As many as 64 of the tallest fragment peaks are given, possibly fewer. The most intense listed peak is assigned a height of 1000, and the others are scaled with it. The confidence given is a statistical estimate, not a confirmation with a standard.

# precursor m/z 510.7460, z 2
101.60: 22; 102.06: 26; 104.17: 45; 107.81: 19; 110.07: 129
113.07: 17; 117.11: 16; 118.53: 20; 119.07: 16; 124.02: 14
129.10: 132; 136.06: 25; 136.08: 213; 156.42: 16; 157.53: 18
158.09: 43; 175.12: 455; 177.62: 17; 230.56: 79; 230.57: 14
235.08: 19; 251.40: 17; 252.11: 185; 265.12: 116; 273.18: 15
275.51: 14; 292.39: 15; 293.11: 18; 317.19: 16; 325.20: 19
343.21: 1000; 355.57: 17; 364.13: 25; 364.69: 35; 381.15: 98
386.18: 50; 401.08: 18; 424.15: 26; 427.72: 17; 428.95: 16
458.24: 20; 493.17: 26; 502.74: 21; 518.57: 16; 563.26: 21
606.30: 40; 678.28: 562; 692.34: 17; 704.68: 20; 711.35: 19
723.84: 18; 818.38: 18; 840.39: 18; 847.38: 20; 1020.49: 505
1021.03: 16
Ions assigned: 175.12 y1 +R, 343.21 y3 +PA, 458.24 y4 +D, 364.69 y6++ +NR, 293.11 b2 +YE, 563.26 b4 +NR, 678.28 b5 +D, 158.09 y1-NH3, 325.20 y3-H2O, 711.35 y6-NH3, 840.39 y7-NH3, 265.12 a2, 1020.49 precursor, 386.18 NRD internal, 102.06 E immonium, 136.08 Y immonium
Interpretation: YENRDPAR
Reliability: 90%
Competing matches: -
Mods: none
Elemental formula: C42H65N15O15
Monoisotopic mass: 1019.4785 Da
Mass error: -1.0 ppm
Matched intensity: 70%
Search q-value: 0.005
Neutral mass: 1019.477 Da

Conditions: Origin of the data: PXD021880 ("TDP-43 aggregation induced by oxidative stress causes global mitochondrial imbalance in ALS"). Sampled organism(s): Mus musculus. Protease for the digest: trypsin. The spectra were recorded on Q Exactive HF. Where isotope peaks gave a fragment's charge, it was converted to its singly charged m/z.